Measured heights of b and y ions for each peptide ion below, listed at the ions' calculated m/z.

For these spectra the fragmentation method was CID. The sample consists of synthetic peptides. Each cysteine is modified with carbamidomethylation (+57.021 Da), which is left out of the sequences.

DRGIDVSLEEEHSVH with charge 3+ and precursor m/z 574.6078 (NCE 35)
156.077|1 (y1)
165.082|1 (b3^2)
240.122|33 (y4^2)
255.145|48 (y2)
272.135|32 (b2)
279.138|9 (b5^2)
304.643|43 (y5^2)
328.672|33 (b6^2)
329.157|23 (b3)
342.177|76 (y3)
369.164|33 (y6^2)
372.188|46 (b7^2)
433.686|66 (y7^2)
442.241|80 (b4)
479.236|121 (y4)
490.228|145 (y8^2)
493.251|47 (b9^2)
533.744|129 (y9^2)
557.268|1000 (b5)
583.278|68 (y10^2)
608.279|98 (y5)
622.294|115 (b11^2)
640.791|58 (y11^2)
656.336|172 (b6)
690.823|110 (b12^2)
697.333|29 (y12^2)
725.844|329 (y13^2)
734.339|185 (b13^2)
737.321|234 (y6)
743.368|192 (b7)
783.873|229 (b14^2)
856.452|114 (b8)
866.364|204 (y7)
979.448|19 (y8)
985.495|94 (b9)
1066.480|18 (y9)
1114.537|16 (b10)
1243.580|31 (b11)

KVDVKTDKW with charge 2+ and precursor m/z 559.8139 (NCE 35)
205.097|42 (y1)
228.171|43 (b2)
275.137|1 (y4^2)
333.192|138 (y2)
336.208|2 (b6^2)
339.184|4 (y5^2)
343.198|137 (b3)
388.719|34 (y6^2)
393.721|19 (b7^2)
442.266|68 (b4)
446.232|35 (y7^2)
448.219|61 (y3)
457.769|1000 (b8^2)
495.766|145 (y8^2)
549.267|68 (y4)
570.361|55 (b5)
671.409|17 (b6)
677.362|131 (y5)
776.430|226 (y6)
786.436|367 (b7)
891.457|310 (y7)
914.531|113 (b8)
990.525|200 (y8)

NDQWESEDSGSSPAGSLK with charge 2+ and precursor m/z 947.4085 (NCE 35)
347.229|46 (y3)
358.136|190 (b3)
402.217|10 (y9^2)
404.250|125 (y4)
475.287|31 (y5)
503.246|28 (y11^2)
544.215|227 (b4)
572.340|817 (y6)
611.283|27 (y13^2)
659.372|568 (y7)
673.258|340 (b5)
675.805|4 (y14^2)
746.404|176 (y8)
760.290|96 (b6)
768.844|106 (y15^2)
803.426|568 (y9)
832.874|262 (y16^2)
889.332|182 (b7)
890.387|598 (y17^2)
890.458|598 (y10)
1004.359|267 (b8)
1005.485|667 (y11)
1091.391|230 (b9)
1134.527|276 (y12)
1148.413|109 (b10)
1221.559|1000 (y13)
1235.445|250 (b11)
1322.477|238 (b12)
1350.602|564 (y14)
1419.530|12 (b13)
1490.567|137 (b14)
1536.681|375 (y15)
1547.588|33 (b15)
1634.620|82 (b16)
1664.740|6 (y16)
1747.704|78 (b17)

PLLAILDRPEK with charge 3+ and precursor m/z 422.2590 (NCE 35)
147.113|15 (y1)
187.108|1 (y3^2)
211.144|99 (b2)
265.158|52 (y4^2)
276.155|2 (y2)
322.672|8 (y5^2)
324.228|29 (b3)
373.208|12 (y3)
379.214|32 (y6^2)
395.265|41 (b4)
435.756|60 (y7^2)
446.784|13 (b8^2)
471.274|163 (y8^2)
495.311|2 (b9^2)
508.349|34 (b5)
527.816|1000 (y9^2)
529.309|56 (y4)
559.832|62 (b10^2)
584.358|322 (y10^2)
621.433|7 (b6)
644.336|49 (y5)
736.460|13 (b7)
757.420|36 (y6)
870.504|11 (y7)
892.561|5 (b8)
941.541|7 (y8)
1054.625|1 (y9)

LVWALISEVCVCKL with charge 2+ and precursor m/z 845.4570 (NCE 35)
260.197|122 (y2)
399.239|61 (b3)
420.228|361 (y3)
454.222|14 (y7^2)
470.276|184 (b4)
519.296|252 (y4)
554.280|6 (y9^2)
583.360|545 (b5)
610.823|8 (y10^2)
646.341|11 (y11^2)
679.327|791 (y5)
696.444|1000 (b6)
739.381|186 (y12^2)
778.395|371 (y6)
779.910|464 (b13^2)
783.476|230 (b7)
907.438|271 (y7)
912.519|225 (b8)
994.470|750 (y8)
1011.587|835 (b9)
1107.554|283 (y9)
1171.618|286 (b10)
1220.638|118 (y10)
1270.686|523 (b11)
1291.675|45 (y11)
1430.717|590 (b12)
1477.754|21 (y12)
1558.812|9 (b13)
1576.823|1 (y13)

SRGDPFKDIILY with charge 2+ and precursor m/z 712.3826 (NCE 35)
244.140|34 (b2)
295.165|134 (y2)
301.162|15 (b3)
394.706|42 (b7^2)
408.249|16 (y3)
416.189|971 (b4)
452.220|181 (b8^2)
456.265|11 (y7^2)
508.762|410 (b9^2)
513.242|30 (b5)
521.333|17 (y4)
565.304|883 (b10^2)
590.816|39 (y10^2)
621.846|1000 (b11^2)
636.360|10 (y5)
660.310|329 (b6)
668.867|6 (y11^2)
764.455|19 (y6)
788.405|261 (b7)
903.432|178 (b8)
911.524|2 (y7)
1008.576|395 (y8)
1016.516|241 (b9)
1123.603|2 (y9)
1129.600|252 (b10)
1180.625|4 (y10)
1242.684|7 (b11)

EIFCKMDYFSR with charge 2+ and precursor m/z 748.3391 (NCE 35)
243.134|32 (b2)
262.151|38 (y2)
339.668|1 (b5^2)
344.158|12 (y5^2)
390.202|27 (b3)
405.188|1 (b6^2)
409.219|98 (y3)
462.701|2 (b7^2)
550.233|31 (b4)
553.742|279 (y8^2)
572.283|687 (y4)
617.767|3 (b9^2)
627.276|1000 (y9^2)
661.283|6 (b10^2)
678.328|24 (b5)
687.310|405 (y5)
809.368|66 (b6)
818.350|789 (y6)
924.395|251 (b7)
946.445|475 (y7)
1087.459|29 (b8)
1106.476|272 (y8)
1234.527|17 (b9)
1253.544|166 (y9)
1321.559|13 (b10)
1366.628|1 (y10)

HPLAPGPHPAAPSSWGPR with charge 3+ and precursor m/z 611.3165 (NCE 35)
235.119|155 (b2)
272.172|4 (y2)
287.161|1 (b6^2)
329.193|12 (y3)
335.687|16 (b7^2)
345.172|1 (y6^2)
348.203|9 (b3)
393.698|40 (y7^2)
404.217|173 (b8^2)
419.240|36 (b4)
429.217|27 (y8^2)
452.743|16 (b9^2)
488.262|78 (b10^2)
513.262|1000 (y10^2)
515.273|586 (y4)
516.293|75 (b5)
523.780|155 (b11^2)
572.307|5 (b12^2)
573.314|67 (b6)
581.791|7 (y11^2)
602.305|9 (y5)
630.318|17 (y12^2)
658.828|33 (y13^2)
659.339|33 (b14^2)
670.367|64 (b7)
689.337|25 (y6)
707.355|604 (y14^2)
742.873|531 (y15^2)
752.378|10 (b15^2)
780.889|8 (b16^2)
786.389|551 (y7)
799.415|790 (y16^2)
807.426|168 (b8)
829.415|2 (b17^2)
847.942|967 (y17^2)
857.426|207 (y8)
928.464|76 (y9)
975.516|1 (b10)
1025.516|366 (y10)
1046.553|5 (b11)
1162.575|4 (y11)
1259.628|2 (y12)
1316.649|1 (y13)
1317.670|1 (b14)
1413.702|1 (y14)

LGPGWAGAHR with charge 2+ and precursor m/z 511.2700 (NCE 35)
171.113|7 (b2)
175.119|45 (y1)
256.140|1 (y5^2)
268.166|4 (b3)
312.178|41 (y2)
325.187|15 (b4)
349.180|8 (y6^2)
377.691|9 (y7^2)
383.215|30 (y3)
424.214|20 (b9^2)
426.217|1000 (y8^2)
440.236|151 (y4)
454.728|240 (y9^2)
582.303|63 (b6)
639.325|9 (b7)
697.353|58 (y6)
710.362|36 (b8)
754.374|38 (y7)
847.421|33 (b9)
851.427|43 (y8)
908.449|9 (y9)

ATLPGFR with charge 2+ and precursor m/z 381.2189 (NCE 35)
173.092|106 (b2)
175.119|10 (y1)
238.634|73 (y4^2)
286.176|90 (b3)
295.176|410 (y5^2)
322.187|8 (y2)
345.700|12 (y6^2)
440.250|3 (b5)
476.262|1000 (y4)
587.319|5 (b6)
589.346|290 (y5)
690.393|4 (y6)

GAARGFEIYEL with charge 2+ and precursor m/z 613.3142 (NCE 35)
200.103|1 (b3)
207.116|1 (b5^2)
261.145|44 (y2)
345.172|2 (b7^2)
356.204|11 (b4)
401.714|9 (b8^2)
413.226|5 (b5)
424.208|133 (y3)
483.246|101 (b9^2)
513.766|7 (y8^2)
537.292|42 (y4)
547.767|1000 (b10^2)
549.285|32 (y9^2)
560.294|40 (b6)
584.803|23 (y10^2)
666.334|17 (y5)
689.337|73 (b7)
802.421|308 (b8)
813.403|2 (y6)
870.424|5 (y7)
965.484|252 (b9)
1026.526|4 (y8)
1094.526|51 (b10)
1097.563|3 (y9)

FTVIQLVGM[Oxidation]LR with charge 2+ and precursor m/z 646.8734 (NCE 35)
249.123|34 (b2)
288.203|144 (y2)
296.168|5 (y5^2)
348.192|84 (b3)
416.739|35 (y7^2)
435.238|186 (y3)
461.276|151 (b4)
473.281|32 (y8^2)
492.260|1000 (y4)
522.815|74 (y9^2)
573.339|33 (y10^2)
589.334|140 (b5)
591.328|569 (y5)
702.419|227 (b6)
704.412|399 (y6)
801.487|358 (b7)
832.471|578 (y7)
858.508|106 (b8)
945.555|255 (y8)
1005.544|153 (b9)
1044.623|95 (y9)
1118.628|137 (b10)
1145.671|11 (y10)

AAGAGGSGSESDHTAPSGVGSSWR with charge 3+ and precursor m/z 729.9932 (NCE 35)
268.135|14 (y4^2)
271.140|59 (b4)
328.162|100 (b5)
346.180|8 (y6^2)
361.198|10 (y2)
385.183|12 (b6)
418.206|6 (y8^2)
448.230|17 (y3)
466.733|564 (y9^2)
472.215|29 (b7)
502.251|56 (y10^2)
529.237|10 (b8)
535.262|66 (y4)
592.284|203 (y5)
616.269|22 (b9)
628.761|456 (b15^2)
677.287|105 (b16^2)
691.352|83 (y6)
720.803|1000 (b17^2)
722.334|198 (y14^2)
745.311|17 (b10)
748.374|110 (y7)
749.314|103 (b18^2)
786.856|52 (y15^2)
835.406|108 (y8)
858.882|499 (y17^2)
870.875|33 (b21^2)
932.458|667 (y9)
947.370|25 (b12)
1003.496|83 (y10)
1104.543|24 (y11)
1185.477|37 (b14)
1241.602|18 (y12)
1256.514|129 (b15)
1443.661|12 (y14)